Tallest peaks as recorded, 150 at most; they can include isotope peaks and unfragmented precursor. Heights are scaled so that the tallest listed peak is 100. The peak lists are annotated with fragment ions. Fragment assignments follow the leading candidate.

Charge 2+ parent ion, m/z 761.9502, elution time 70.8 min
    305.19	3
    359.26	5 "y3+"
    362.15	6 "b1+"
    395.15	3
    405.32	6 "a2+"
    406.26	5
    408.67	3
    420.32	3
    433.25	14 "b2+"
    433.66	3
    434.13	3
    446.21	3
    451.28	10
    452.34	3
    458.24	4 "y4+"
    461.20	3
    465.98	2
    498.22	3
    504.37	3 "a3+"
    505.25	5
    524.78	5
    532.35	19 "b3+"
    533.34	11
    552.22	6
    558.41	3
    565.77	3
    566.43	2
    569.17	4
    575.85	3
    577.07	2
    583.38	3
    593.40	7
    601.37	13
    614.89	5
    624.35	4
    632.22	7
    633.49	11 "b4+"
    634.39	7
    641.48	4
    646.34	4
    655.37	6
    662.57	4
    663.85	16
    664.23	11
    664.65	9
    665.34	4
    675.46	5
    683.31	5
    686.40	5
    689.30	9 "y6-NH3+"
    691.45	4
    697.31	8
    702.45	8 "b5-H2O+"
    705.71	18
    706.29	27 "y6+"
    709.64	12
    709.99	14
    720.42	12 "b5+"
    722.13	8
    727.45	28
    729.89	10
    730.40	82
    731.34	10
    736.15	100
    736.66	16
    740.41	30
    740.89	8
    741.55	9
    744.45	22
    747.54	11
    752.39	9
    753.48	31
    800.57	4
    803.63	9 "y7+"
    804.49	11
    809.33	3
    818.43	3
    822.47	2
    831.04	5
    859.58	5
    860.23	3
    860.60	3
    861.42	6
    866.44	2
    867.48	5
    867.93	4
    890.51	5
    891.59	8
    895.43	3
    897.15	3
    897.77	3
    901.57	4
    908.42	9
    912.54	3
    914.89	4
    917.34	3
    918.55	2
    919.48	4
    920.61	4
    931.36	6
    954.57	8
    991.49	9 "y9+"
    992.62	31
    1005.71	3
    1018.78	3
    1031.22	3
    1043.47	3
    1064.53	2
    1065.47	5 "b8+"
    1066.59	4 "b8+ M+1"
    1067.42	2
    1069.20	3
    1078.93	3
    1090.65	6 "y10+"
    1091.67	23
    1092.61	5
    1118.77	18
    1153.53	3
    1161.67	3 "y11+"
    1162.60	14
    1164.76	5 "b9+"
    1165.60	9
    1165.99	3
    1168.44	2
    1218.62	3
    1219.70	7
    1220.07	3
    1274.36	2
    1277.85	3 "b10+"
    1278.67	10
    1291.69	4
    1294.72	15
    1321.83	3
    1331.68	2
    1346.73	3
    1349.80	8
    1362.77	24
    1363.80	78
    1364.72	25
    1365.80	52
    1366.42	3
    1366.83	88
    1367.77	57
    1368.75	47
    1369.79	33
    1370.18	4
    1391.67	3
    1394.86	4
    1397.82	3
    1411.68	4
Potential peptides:
  (+304.21)-GAVTSPTFVIAR, good
Elemental formula: C63[13C]7H116N16[15N]2O19
Calculated mass: 1521.8840 Da
Explained intensity: 11%
Backbone bonds with an ion: 9 of 11
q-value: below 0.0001
Neutral mass: 1521.886 Da
Order taken from the database: T7-F8, A11-R12

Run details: Sample species: Streptomyces formicae. Digest: trypsin. Fragmentation was carried out by CID, with Orbitrap Eclipse as the instrument. Fragments were measured at unit resolution, so match them within 0.5 m/z.